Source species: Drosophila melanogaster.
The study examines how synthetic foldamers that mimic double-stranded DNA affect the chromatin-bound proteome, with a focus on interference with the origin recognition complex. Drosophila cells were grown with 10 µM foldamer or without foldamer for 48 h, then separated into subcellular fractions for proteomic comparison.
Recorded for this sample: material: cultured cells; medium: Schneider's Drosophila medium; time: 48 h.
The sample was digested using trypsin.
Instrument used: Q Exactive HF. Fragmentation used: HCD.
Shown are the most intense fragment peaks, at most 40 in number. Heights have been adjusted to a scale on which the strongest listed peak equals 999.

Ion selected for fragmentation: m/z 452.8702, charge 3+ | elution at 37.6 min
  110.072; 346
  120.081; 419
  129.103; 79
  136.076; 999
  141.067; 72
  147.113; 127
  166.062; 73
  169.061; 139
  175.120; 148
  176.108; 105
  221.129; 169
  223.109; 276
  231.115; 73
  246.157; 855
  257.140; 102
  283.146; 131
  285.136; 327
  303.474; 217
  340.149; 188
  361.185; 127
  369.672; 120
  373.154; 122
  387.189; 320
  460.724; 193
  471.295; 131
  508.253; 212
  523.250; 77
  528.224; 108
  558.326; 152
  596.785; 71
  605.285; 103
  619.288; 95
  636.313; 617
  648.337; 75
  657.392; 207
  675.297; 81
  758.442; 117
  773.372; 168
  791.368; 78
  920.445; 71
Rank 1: EGSYFHQFDAR
How sure: confident
Mods: none
Theoretical neutral mass: 1355.5895 Da
Share of listed intensity explained: 65%
Bonds covered: 7 of 10
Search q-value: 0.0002
Observed mass: 1355.589 Da
What each peak is: immonium Y (136.076), y2+ (246.157), y5+ (636.313), immonium F (120.081), immonium H (110.072), int FH (285.136), y6++ (387.189), y4+ (508.253), y7++ (460.724), y6+ (773.372), y1+ (175.120), b2-H2O+ (169.061), y3+ (361.185), int HQFD (528.224), int FH-CO (257.140), y5-NH3+ (619.288), y7+ (920.445)